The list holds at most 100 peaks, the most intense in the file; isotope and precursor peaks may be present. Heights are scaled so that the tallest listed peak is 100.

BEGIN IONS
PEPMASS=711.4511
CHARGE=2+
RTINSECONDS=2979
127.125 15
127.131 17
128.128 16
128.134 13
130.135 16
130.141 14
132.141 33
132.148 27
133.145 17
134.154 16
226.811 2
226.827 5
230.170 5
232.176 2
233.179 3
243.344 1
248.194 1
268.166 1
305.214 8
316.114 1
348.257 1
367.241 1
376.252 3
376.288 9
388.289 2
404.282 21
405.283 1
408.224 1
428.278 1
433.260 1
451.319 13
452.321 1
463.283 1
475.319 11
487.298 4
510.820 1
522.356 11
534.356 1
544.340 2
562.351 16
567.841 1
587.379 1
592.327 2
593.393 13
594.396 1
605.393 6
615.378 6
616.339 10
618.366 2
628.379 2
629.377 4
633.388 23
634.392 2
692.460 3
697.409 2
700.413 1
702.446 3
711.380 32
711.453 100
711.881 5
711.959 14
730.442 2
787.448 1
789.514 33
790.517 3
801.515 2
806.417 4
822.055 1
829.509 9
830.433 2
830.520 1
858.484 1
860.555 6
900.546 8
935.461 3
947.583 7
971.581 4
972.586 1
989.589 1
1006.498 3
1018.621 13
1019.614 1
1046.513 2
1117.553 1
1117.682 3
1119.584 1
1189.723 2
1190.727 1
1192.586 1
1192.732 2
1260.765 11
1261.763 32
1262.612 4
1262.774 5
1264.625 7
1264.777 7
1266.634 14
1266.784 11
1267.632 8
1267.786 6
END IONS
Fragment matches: 451.319 y1, 522.356 y2, 593.393 y3, 692.460 y4, 789.514 y5, 860.555 y6, 947.583 y7, 1018.621 y8, 404.282 b1, 475.319 b2, 562.351 b3, 633.388 b4, 730.442 b5, 829.509 b6, 900.546 b7, 971.581 b8, 544.340 b3-H2O, 615.378 b4-H2O, 376.288 a1, 534.356 a3, 605.393 a4, 801.515 a6, 702.446 prec-H2O^2, 711.453 prec^2, 268.166 int(APV), 305.214 whole tag, 127.125 tag reporter, 127.131 tag reporter, 128.128 tag reporter, 128.134 tag reporter, 130.135 tag reporter, 130.141 tag reporter, 132.141 tag reporter, 132.148 tag reporter, 133.145 tag reporter, 134.154 tag reporter, 405.283 b1 13C, 452.321 y1 13C, 594.396 y3 13C, 634.392 b4 13C, 711.959 prec^2 13C, 790.517 y5 13C, 972.586 b8 13C
Rank 1: [TMTpro]-VASAPVAAK[TMTpro] (secure)
Formula: C52[13C]14H114N12[15N]4O17 | Backbone bonds with an ion: 8 of 8 | Observed mass: 1420.888 Da
Probably mixed in: [TMTpro]-ASEVDEALQR (2+), giving 463.283 b2, 487.298 y4, 592.327 b3, 616.339 y5, 806.417 b5, 830.433 y7, 935.461 b6, 1006.498 b7, 1046.513 y9, 1119.584 b8

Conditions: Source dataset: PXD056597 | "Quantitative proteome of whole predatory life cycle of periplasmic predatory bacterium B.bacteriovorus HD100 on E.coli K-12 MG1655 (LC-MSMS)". The sample comes from Bdellovibrio bacteriovorus HD100. The sample: strain: HD100 and K-12 MG1655; material: cell pellet; genotype: wild type; medium: Ca/HEPES buffer. Digestion enzyme: trypsin. These spectra were measured on Orbitrap Fusion Lumos.